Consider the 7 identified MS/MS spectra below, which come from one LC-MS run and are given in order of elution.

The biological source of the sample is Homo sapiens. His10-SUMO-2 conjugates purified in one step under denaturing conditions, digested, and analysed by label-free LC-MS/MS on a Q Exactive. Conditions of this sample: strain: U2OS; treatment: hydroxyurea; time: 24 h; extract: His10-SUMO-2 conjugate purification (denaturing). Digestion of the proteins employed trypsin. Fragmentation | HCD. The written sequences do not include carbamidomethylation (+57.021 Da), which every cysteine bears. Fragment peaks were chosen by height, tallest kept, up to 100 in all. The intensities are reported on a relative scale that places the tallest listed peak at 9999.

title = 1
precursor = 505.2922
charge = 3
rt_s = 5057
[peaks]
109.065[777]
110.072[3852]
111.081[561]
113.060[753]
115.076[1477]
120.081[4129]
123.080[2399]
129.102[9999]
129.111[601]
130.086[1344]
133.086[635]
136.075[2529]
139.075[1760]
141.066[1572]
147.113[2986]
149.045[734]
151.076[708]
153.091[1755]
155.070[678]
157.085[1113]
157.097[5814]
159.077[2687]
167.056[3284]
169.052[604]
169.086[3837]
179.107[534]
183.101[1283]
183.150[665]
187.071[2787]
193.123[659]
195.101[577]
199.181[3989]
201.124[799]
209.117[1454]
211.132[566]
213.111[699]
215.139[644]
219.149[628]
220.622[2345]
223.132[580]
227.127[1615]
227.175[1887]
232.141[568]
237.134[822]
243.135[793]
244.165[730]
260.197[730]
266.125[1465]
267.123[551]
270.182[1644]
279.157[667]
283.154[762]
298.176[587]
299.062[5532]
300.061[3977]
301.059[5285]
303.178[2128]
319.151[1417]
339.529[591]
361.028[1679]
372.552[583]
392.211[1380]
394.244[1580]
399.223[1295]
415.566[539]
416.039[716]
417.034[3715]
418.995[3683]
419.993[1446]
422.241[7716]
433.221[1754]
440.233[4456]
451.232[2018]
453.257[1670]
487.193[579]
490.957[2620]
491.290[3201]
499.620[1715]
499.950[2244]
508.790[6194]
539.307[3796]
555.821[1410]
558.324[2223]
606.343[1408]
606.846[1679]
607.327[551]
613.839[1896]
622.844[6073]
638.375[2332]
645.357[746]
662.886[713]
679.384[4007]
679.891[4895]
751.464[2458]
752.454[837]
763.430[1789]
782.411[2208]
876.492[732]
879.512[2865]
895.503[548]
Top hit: [+43.0058]-LLEVHQLVVHAGR
Confidence in the match: very high
Not ruled out: nothing close
Mass error: +1.5 ppm | Explained intensity: 40%
Fragment matches: 110.072: imm. H, 129.102: a1, 157.097: b1, 220.622: y4++, 232.141: y2, 266.125: internal-HAG, 270.182: b2, 303.178: y3, 372.552: y10+++, 399.223: b3, 415.566: y11+++, 440.233: y4, 499.620: prec-NH3+++, 499.950: prec-NH3+++ iso1, 508.790: y9++, 539.307: y5, 558.324: y10++, 606.343: b10++, 606.846: b10++ iso1, 613.839: y11-H2O++, 622.844: y11++, 638.375: y6, 679.384: y12++, 679.891: y12++ iso1, 751.464: y7, 876.492: b7, 879.512: y8

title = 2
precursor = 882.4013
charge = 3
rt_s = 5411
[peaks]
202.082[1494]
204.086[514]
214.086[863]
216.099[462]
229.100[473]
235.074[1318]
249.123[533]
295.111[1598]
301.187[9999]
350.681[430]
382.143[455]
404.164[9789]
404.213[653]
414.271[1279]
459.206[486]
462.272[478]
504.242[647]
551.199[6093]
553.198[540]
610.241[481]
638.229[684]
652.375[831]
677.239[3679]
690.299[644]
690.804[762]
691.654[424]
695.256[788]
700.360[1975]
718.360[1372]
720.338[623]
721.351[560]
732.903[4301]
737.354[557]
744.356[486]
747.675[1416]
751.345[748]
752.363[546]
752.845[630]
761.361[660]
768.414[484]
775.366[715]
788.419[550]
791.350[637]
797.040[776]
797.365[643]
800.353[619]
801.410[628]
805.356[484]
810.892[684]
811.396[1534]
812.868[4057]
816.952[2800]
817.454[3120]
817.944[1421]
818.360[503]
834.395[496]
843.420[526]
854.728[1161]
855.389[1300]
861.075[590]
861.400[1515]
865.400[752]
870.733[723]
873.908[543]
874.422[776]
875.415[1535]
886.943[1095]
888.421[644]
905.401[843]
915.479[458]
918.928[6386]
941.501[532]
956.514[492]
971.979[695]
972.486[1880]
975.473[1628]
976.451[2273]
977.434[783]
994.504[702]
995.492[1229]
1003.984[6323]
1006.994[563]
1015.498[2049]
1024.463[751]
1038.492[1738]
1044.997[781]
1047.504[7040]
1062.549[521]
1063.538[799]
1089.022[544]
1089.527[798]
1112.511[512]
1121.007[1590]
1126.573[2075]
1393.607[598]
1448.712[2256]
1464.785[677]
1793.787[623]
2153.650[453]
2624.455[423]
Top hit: CLFMSGLSEVQLNHM[+15.9949]DDHTLPGK
Confidence in the match: high
Not ruled out: nothing close
Mass error: -9.9 ppm | Explained intensity: 31%
Fragment matches: 301.187: y3, 414.271: y4, 652.375: y6, 752.845: y13-NH3++, 761.361: y13++, 810.892: y14++, 843.420: y15-CH4SO++, 861.075: prec-CH4SO+++, 865.400: y8-NH3, 875.415: y15++, 918.928: y16++, 971.979: y18-CH4SO++, 975.473: y17++, 1003.984: y18++, 1015.498: y19-CH4SO++, 1038.492: y19-H2O++, 1047.504: y19++

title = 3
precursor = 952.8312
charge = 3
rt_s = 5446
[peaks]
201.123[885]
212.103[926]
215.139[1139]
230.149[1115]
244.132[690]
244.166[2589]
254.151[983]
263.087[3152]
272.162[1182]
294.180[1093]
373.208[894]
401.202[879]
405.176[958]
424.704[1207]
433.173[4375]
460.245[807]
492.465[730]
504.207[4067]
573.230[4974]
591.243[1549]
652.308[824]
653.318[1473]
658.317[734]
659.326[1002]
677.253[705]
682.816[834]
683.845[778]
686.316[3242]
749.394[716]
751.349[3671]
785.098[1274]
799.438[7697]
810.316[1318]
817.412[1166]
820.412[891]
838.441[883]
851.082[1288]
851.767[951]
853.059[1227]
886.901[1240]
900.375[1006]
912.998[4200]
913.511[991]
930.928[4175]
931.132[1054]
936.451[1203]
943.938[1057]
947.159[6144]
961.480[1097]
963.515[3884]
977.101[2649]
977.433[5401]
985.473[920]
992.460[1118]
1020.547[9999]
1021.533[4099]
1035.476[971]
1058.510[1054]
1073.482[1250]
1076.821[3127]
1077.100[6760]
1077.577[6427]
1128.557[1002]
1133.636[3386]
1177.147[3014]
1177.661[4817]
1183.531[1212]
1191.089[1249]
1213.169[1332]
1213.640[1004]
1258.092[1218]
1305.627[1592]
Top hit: [-17.0265]-QSSFASLLNTNIPIGNKKEEEELRR
Confidence in the match: high
Not ruled out: nothing close
Mass error: -2.1 ppm | Explained intensity: 42%
Fragment matches: 201.123: internal-SL, 254.151: internal-ASL-H2O, 272.162: internal-ASL, 405.176: a4, 433.173: b4, 504.207: b5, 573.230: b6-H2O, 591.243: b6, 686.316: b7-H2O, 799.438: y13++, 817.412: b8, 912.998: y15++, 947.159: prec-NH3+++, 1020.547: y17++, 1077.100: y18++, 1133.636: y19++, 1177.147: y20++

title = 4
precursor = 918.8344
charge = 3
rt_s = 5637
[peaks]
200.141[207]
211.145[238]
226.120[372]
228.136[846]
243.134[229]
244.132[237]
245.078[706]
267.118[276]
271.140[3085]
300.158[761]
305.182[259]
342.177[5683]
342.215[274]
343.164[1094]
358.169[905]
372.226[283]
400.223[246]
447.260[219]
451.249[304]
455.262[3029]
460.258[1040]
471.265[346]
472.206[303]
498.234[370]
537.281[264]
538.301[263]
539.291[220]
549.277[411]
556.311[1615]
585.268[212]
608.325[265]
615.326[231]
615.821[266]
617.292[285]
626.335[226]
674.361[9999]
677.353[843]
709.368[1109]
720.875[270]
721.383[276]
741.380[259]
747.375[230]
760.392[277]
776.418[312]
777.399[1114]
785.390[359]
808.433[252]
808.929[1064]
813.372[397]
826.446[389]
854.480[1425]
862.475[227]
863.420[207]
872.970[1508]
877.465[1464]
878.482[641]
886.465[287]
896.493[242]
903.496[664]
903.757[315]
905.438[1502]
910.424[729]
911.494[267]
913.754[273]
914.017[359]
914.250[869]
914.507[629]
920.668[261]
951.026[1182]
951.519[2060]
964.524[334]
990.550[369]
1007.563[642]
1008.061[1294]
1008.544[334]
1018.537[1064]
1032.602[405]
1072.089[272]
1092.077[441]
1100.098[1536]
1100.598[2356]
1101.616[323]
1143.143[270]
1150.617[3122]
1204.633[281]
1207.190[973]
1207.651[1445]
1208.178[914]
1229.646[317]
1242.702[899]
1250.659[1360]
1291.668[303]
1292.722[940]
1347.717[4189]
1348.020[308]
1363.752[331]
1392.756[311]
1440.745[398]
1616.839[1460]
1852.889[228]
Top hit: [+43.0058]-QVAITGQLGVKPQTGNSIPLTATNFR
Confidence in the match: very high
Not ruled out: nothing close
Mass error: -0.4 ppm | Explained intensity: 45%
Fragment matches: 271.140: b2, 342.177: b3, 400.223: internal-ITGQ, 451.249: y8-H2O++, 455.262: b4, 460.258: y8++, 498.234: internal-PQTGN, 537.281: y4, 538.301: b5-H2O, 539.291: b5-NH3, 556.311: b5, 585.268: internal-PQTGNS, 608.325: y5, 709.368: y6, 741.380: b7, 760.392: y14++, 808.929: y15++, 854.480: b8, 872.970: y16++, 911.494: b9, 951.026: y18++, 951.519: y18++ iso1, 1007.563: y19++, 1008.061: y19++ iso1, 1032.602: y9, 1100.098: y21++, 1100.598: b22-H2O++, 1101.616: y10-H2O, 1150.617: y22++, 1242.702: y24++, 1363.752: b13, 1616.839: y15

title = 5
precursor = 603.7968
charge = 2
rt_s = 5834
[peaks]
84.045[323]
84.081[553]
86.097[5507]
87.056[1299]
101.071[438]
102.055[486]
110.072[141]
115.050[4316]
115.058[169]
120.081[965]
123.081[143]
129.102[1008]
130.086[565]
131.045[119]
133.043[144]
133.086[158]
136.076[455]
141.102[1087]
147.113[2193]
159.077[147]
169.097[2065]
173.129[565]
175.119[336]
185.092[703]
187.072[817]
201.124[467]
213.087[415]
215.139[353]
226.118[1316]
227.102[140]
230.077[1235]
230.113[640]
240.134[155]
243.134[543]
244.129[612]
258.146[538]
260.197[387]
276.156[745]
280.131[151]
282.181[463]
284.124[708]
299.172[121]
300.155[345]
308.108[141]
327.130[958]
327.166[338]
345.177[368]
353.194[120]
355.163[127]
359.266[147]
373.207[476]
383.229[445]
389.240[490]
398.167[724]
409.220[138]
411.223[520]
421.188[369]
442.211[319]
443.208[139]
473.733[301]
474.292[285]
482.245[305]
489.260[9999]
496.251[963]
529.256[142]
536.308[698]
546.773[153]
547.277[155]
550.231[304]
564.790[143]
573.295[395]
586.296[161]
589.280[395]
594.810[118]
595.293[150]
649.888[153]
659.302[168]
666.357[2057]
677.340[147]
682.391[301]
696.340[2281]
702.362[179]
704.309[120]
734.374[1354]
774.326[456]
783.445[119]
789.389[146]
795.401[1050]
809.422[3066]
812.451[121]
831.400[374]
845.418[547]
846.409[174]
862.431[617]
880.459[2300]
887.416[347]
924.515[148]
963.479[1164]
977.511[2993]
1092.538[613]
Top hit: [+43.0058]-ADPALCFLEK
Confidence in the match: very high
Not ruled out: nothing close
Mass error: +3.3 ppm | Explained intensity: 69%
Fragment matches: 84.045: imm. E-H2O, 84.081: imm. K-NH3, 86.097: imm. L/I, 87.056: a1, 102.055: imm. E, 115.050: b1, 120.081: imm. F, 129.102: y1-H2O, 130.086: y1-NH3, 133.043: imm. C(cam), 141.102: internal-PA-CO, 147.113: y1, 169.097: internal-PA, 185.092: internal-DP-CO, 213.087: internal-DP, 215.139: internal-LE-CO, 230.077: b2, 243.134: internal-LE, 258.146: y2-H2O, 276.156: y2, 282.181: internal-PAL, 284.124: internal-DPA, 308.108: internal-CF, 327.130: b3, 389.240: y3, 398.167: b4, 421.188: internal-LCF, 442.211: internal-PALC, 489.260: y8++, 536.308: y4, 546.773: y9++, 547.277: y9++ iso1, 550.231: internal-CFLE, 589.280: internal-PALCF, 696.340: y5, 702.362: internal-PALCFL, 809.422: y6, 880.459: y7, 977.511: y8, 1092.538: y9

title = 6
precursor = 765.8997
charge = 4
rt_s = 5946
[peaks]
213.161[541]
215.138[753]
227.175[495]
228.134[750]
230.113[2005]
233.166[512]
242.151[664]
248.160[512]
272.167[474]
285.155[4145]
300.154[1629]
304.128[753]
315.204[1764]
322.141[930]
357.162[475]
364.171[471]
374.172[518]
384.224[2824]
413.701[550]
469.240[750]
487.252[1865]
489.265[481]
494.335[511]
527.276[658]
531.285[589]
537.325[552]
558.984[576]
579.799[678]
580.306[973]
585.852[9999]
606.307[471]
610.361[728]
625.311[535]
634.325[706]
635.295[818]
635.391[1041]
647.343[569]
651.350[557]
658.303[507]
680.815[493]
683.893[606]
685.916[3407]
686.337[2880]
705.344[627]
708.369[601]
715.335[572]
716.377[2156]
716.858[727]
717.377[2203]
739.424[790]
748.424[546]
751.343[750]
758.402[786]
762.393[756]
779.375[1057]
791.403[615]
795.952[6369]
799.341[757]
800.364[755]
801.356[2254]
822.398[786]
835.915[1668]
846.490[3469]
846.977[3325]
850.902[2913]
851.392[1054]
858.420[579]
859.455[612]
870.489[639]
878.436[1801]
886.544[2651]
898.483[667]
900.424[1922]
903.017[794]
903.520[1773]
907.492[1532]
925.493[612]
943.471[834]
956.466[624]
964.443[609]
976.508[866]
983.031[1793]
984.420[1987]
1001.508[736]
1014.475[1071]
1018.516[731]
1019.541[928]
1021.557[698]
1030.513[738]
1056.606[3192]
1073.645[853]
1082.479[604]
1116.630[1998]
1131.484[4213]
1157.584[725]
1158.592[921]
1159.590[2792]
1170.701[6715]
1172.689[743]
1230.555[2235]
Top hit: GSTQLFCSTLCLTGYTVPPARPPPPLTK with an M+1 precursor
Confidence in the match: high
Not ruled out: nothing close
Explained intensity: 34%
Fragment matches: 248.160: y2, 304.128: internal-TGY-H2O, 322.141: internal-TGY, 374.172: b4, 469.240: b5-H2O, 487.252: b5, 537.325: y10++, 585.852: y11++, 634.325: b6, 635.391: y12++, 685.916: y13++, 795.952: y15++, 846.490: y16++, 903.017: y17++, 903.520: y17++ iso1, 983.031: y18++, 1001.508: y27+++, 1056.606: y10-NH3, 1073.645: y10, 1170.701: y11

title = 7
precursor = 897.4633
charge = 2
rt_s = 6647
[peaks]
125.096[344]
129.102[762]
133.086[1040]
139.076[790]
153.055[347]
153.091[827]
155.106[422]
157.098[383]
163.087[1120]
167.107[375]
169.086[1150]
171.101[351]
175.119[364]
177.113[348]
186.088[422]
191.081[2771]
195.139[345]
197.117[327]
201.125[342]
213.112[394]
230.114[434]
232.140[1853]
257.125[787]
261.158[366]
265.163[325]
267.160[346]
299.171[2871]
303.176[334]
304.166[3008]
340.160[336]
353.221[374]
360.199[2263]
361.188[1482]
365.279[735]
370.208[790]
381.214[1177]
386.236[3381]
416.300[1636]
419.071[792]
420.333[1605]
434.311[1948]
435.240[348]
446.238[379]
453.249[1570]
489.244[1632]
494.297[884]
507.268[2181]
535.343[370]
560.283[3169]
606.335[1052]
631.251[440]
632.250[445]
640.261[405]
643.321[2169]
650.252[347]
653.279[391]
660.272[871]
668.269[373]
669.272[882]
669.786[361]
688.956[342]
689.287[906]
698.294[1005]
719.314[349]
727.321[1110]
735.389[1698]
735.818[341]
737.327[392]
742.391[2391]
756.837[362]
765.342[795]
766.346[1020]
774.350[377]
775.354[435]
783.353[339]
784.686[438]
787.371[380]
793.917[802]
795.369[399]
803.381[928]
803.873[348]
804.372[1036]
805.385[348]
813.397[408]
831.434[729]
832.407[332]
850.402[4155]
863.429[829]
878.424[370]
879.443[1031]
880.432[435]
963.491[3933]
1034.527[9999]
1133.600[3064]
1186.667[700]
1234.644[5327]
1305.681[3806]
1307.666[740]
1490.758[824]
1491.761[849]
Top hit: [+43.0058]-FLGQATVALDEVFGAGR
Confidence in the match: very high
Not ruled out: nothing close
Mass error: +0.7 ppm | Explained intensity: 57%
Fragment matches: 163.087: a1, 175.119: y1, 186.088: internal-GQ, 191.081: b1, 201.125: internal-TV, 232.140: y2, 257.125: internal-GQA, 299.171: internal-LGQ, 303.176: y3, 304.166: b2, 360.199: y4, 361.188: b3, 370.208: internal-LGQA, 489.244: b4, 507.268: y5, 560.283: b5, 606.335: y6, 643.321: b6-H2O, 742.391: b7-H2O, 793.917: y16-NH3++, 831.434: b8, 850.402: y8, 963.491: y9, 1034.527: y10, 1133.600: y11, 1234.644: y12, 1305.681: y13, 1490.758: y15, 1491.761: b14